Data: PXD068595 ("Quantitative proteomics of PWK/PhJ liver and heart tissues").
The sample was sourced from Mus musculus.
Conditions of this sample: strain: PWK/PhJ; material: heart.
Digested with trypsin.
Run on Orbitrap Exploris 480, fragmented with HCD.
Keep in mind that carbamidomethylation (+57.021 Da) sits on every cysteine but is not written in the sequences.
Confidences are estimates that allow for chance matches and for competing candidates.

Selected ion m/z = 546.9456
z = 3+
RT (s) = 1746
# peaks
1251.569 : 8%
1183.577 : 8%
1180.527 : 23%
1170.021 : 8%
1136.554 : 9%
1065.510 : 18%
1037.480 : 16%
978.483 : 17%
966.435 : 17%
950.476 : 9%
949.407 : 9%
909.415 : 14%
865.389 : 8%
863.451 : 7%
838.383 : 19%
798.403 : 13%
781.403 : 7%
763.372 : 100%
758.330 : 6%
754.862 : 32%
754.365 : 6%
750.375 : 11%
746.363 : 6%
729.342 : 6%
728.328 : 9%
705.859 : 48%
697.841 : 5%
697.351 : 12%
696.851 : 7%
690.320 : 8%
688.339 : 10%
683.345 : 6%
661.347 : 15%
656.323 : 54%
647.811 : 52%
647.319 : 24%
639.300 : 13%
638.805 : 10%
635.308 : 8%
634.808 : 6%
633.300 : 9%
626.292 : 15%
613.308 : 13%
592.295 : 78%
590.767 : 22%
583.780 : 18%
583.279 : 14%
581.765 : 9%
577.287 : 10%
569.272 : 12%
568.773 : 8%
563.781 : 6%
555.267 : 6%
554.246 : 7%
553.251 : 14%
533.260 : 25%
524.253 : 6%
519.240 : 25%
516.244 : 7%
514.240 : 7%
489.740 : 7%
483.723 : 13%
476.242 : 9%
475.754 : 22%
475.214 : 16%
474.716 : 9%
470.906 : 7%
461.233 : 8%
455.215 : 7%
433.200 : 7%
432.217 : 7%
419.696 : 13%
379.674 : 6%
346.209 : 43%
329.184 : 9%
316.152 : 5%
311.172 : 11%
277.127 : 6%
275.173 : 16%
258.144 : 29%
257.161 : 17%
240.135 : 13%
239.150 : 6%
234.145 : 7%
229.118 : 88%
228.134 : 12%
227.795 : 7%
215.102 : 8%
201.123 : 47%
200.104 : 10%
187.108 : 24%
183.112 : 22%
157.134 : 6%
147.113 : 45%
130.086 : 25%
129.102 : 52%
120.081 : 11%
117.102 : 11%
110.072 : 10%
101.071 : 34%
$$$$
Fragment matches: 101.07 immonium Q, 110.07 immonium H, 129.10 y1-H2O, 130.09 y1-NH3, 147.11 y1, 187.11 DV-CO internal, 200.10 AQ internal, 201.12 a2, 215.10 DV internal, 228.13 VQ internal, 229.12 b2, 257.16 y2-H2O, 258.14 y2-NH3, 275.17 y2, 316.15 LSD internal, 329.18 y3-NH3, 346.21 y3, 461.23 y4, 470.91 y13^3, 489.74 b9^2, 553.25 b6-NH3, 555.27 y10-NH3^2, 563.78 y10^2, 583.28 y11-H2O^2, 583.78 y11-NH3^2, 592.30 y11^2, 638.81 b12-NH3^2, 647.32 b12^2, 647.81 y12-NH3^2, 656.32 y12^2, 661.35 y6, 696.85 y13-H2O^2, 697.35 y13-NH3^2, 705.86 y13^2, 754.37 y14-H2O^2, 754.86 y14-NH3^2, 763.37 y14^2, 798.40 y7, 950.48 a9, 978.48 b9, 1183.58 y11
Peptide call: IDVQGGRDHLSDAQK [confident, 98%]
Mods: none
Mass error: +1.7 ppm
Explained intensity: 62%
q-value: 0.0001
Source protein: Titin (Ttn, A2ASS6)
Position in protein: 4165-4179
Protein's organism: Mus musculus
Measured neutral mass: 1637.815 Da
Residues whose order the peaks leave open: G6-D8, L10-S11